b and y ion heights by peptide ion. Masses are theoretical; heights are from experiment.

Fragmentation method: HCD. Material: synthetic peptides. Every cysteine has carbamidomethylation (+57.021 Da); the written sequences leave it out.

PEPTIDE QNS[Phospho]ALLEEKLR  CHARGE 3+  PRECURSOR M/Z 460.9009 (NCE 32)
175.119 28 y(1)
208.653 3 y(3)^2
243.109 2 b(2)
273.174 9 y(4)^2
288.203 26 y(2)
337.695 7 y(5)^2
394.237 61 y(6)^2
416.298 31 y(3)
450.779 42 y(7)^2
481.144 3 b(4)
486.298 9 y(8)^2
545.341 63 y(4)
594.228 4 b(5)
674.383 100 y(5)
787.467 48 y(6)
900.551 9 y(7)

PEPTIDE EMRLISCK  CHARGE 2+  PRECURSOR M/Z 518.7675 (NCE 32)
147.113 100 y(1)
307.143 36 y(2)
322.183 9 b(5)^2
394.175 42 y(3)
417.191 11 b(3)
454.246 60 y(7)^2
507.260 7 y(4)
530.276 23 b(4)
620.344 8 y(5)
643.360 42 b(5)
730.392 46 b(6)
890.422 30 b(7)

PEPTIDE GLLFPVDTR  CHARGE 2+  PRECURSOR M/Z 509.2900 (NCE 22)
171.113 10 b(2)
276.167 6 y(2)
284.197 51 b(3)
294.161 17 y(5)^2
367.695 18 y(6)^2
424.237 6 y(7)^2
431.265 15 b(4)
490.262 2 y(4)
587.315 100 y(5)
734.383 35 y(6)
847.467 10 y(7)

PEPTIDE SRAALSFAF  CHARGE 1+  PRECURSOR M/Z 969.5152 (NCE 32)
237.123 22 y(2)
244.140 52 b(2)
315.178 30 b(3)
386.215 39 b(4)
471.224 26 y(4)
499.299 35 b(5)
586.331 26 b(6)
733.399 35 b(7)
804.436 100 b(8)